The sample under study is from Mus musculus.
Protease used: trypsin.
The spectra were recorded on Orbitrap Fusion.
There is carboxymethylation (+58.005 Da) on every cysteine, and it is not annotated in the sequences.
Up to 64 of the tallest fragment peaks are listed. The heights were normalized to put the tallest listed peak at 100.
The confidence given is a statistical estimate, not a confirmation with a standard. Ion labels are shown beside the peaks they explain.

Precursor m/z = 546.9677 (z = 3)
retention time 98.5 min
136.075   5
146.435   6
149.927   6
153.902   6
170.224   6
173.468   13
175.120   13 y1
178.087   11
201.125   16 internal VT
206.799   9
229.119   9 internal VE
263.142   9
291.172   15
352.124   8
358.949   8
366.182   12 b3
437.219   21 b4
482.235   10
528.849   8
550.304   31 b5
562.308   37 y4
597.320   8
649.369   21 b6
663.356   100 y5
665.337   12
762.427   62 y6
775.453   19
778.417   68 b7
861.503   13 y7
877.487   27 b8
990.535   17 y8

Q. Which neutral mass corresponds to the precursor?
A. Take the m/z, subtract 1.00728, multiply what remains by 3, and you get 1637.881 Da.

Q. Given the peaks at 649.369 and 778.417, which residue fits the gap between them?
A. The peaks are 129.048 apart, matching glutamate (E) with residue mass 129.043.

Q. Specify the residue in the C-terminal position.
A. Arginine, symbol R.

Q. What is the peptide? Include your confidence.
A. LHDAIVEVVTCLLR
Assignment confidence: 99%

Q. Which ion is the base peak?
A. The peak at m/z 663.356 comes from y5, that is, the last 5 residues (TCLLR), charge 1+.

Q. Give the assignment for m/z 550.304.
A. Ion: b5. m/z: 550.304. Corresponds to the first 5 residues (LHDAI), charge 1+.

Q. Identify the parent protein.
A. Dynamin-1-like protein (Dnm1l, Q8K1M6), residues 460 to 473.

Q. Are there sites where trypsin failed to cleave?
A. There are none.